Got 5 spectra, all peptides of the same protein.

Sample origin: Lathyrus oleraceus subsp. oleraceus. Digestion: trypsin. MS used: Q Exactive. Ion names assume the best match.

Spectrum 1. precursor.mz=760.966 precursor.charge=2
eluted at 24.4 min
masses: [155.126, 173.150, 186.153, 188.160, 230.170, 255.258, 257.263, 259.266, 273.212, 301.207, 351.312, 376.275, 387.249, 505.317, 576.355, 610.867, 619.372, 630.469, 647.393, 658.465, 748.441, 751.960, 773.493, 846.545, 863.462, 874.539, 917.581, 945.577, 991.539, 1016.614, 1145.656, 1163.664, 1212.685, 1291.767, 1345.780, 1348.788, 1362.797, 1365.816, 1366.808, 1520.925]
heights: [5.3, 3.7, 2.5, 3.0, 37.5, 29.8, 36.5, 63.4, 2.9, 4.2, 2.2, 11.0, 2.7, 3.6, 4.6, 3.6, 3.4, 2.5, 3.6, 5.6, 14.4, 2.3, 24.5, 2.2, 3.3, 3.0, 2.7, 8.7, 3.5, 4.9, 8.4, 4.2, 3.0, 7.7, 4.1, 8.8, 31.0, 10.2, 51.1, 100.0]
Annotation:
* 376.28 = y1
* 505.32 = y2
* 576.36 = y3
* 647.39 = y4
* 748.44 = y5
* 863.46 = y6
* 610.87 = y7++
* 301.21 = b1
* 658.47 = b2
* 773.49 = b3
* 874.54 = b4
* 945.58 = b5
* 1016.61 = b6
* 1145.66 = b7
* 273.21 = a1
* 630.47 = a2
* 846.55 = a4
* 917.58 = a5
* 751.96 = precursor-H2O++
* 1520.93 = precursor
* 230.17 = whole tag
Best hit: (tmt)-AK(tmt)DTAAEK(tmt)
Reliability: 99%

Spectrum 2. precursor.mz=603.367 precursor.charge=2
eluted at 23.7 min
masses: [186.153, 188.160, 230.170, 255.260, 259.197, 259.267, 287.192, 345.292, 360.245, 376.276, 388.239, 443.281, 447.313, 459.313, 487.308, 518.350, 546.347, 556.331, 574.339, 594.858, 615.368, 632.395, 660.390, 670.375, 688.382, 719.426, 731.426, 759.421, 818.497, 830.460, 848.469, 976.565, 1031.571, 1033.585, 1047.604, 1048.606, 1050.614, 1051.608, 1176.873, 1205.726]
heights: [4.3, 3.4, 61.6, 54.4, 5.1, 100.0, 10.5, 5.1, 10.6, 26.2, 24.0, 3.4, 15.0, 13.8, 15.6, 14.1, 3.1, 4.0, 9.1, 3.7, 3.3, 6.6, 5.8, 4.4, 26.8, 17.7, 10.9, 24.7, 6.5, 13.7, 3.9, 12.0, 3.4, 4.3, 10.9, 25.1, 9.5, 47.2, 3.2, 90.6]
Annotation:
* 376.28 = y1
* 447.31 = y2
* 518.35 = y3
* 632.40 = y4
* 719.43 = y5
* 818.50 = y6
* 287.19 = b1
* 388.24 = b2
* 487.31 = b3
* 574.34 = b4
* 688.38 = b5
* 759.42 = b6
* 830.46 = b7
* 615.37 = y4-NH3
* 556.33 = b4-H2O
* 670.38 = b5-H2O
* 259.20 = a1
* 360.25 = a2
* 459.31 = a3
* 546.35 = a4
* 660.39 = a5
* 731.43 = a6
* 594.86 = precursor-NH3++
* 1205.73 = precursor
* 230.17 = whole tag
Best hit: (tmt)-GTVSNAAK(tmt)
Reliability: 99%

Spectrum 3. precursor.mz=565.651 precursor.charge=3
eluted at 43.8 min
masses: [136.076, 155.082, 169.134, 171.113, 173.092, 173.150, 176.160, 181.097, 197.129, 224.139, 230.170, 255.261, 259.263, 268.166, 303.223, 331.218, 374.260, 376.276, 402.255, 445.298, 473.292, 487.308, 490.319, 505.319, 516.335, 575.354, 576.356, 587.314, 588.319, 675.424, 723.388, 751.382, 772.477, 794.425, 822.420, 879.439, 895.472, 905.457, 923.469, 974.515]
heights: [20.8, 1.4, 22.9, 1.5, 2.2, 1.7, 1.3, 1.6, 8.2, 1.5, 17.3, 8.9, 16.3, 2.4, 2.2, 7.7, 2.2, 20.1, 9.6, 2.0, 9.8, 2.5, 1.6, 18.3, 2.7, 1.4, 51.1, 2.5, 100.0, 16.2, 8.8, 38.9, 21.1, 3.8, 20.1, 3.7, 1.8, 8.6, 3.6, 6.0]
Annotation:
* 376.28 = y1
* 505.32 = y2
* 576.36 = y3
* 675.42 = y4
* 772.48 = y5
* 331.22 = b1
* 402.26 = b2
* 473.29 = b3
* 588.32 = b4
* 751.38 = b5
* 822.42 = b6
* 923.47 = b7
* 487.31 = y2-H2O
* 905.46 = b7-H2O
* 303.22 = a1
* 374.26 = a2
* 445.30 = a3
* 723.39 = a5
* 794.43 = a6
* 895.47 = a7
* 155.08 = int. AT-H2O
* 169.13 = int. PV-CO
* 171.11 = int. VA
* 173.09 = int. AT
* 197.13 = int. PV
* 268.17 = int. PVA
* 136.08 = immonium Y
* 230.17 = whole tag
Best hit: (tmt)-TAADYATPVAEK(tmt)
Reliability: 99%

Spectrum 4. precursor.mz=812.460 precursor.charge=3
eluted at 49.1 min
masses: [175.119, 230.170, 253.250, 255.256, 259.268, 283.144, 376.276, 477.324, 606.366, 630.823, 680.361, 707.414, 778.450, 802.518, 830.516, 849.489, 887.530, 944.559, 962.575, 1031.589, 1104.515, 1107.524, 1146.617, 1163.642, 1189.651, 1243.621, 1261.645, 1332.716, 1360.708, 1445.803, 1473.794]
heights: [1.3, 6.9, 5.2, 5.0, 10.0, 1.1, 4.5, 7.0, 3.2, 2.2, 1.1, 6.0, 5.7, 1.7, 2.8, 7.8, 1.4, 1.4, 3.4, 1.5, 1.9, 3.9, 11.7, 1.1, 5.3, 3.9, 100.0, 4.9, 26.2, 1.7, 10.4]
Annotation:
* 376.28 = y1
* 477.32 = y2
* 606.37 = y3
* 707.41 = y4
* 778.45 = y5
* 849.49 = y6
* 962.58 = y7
* 830.52 = b3
* 887.53 = b4
* 944.56 = b5
* 1031.59 = b6
* 1146.62 = b7
* 1261.65 = b8
* 1360.71 = b9
* 1473.79 = b10
* 802.52 = a3
* 1332.72 = a9
* 1445.80 = a10
* 230.17 = whole tag
Best hit: (tmt)-K(tmt)NEGGSDDVIIAATETK(tmt)
Reliability: 99%

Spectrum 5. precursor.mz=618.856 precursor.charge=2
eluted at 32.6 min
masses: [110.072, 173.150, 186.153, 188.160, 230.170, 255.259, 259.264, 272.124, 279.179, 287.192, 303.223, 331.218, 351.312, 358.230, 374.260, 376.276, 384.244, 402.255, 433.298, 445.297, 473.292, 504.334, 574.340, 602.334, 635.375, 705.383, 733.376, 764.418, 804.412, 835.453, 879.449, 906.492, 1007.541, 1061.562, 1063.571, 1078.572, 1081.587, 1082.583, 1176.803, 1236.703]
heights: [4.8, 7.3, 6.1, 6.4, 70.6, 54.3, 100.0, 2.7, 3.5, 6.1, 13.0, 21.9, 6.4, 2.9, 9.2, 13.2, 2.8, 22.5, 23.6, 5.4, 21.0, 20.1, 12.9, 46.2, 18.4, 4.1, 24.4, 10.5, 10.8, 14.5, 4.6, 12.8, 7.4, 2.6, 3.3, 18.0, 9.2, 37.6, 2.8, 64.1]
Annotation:
* 376.28 = y1
* 433.30 = y2
* 504.33 = y3
* 635.38 = y4
* 764.42 = y5
* 835.45 = y6
* 906.49 = y7
* 331.22 = b1
* 402.26 = b2
* 473.29 = b3
* 602.33 = b4
* 733.38 = b5
* 804.41 = b6
* 384.24 = b2-H2O
* 303.22 = a1
* 374.26 = a2
* 445.30 = a3
* 574.34 = a4
* 705.38 = a5
* 1236.70 = precursor
* 272.12 = int. AAE
* 230.17 = whole tag
Best hit: (tmt)-TAAEMAGK(tmt)
Reliability: 99%

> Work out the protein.
Seed biotin-containing protein SBP65 (KIW84_057599, A0A9D4X1H4, Pisum sativum).

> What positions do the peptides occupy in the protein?
AKDTAAEK (243-250), GTVSNAAK (304-311), TAADYATPVAEK (345-356), TAAEMAGK (381-388), KNEGGSDDVIIAATETK (568-584).

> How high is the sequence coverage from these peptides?
They cover 53 of 584 residues (9%).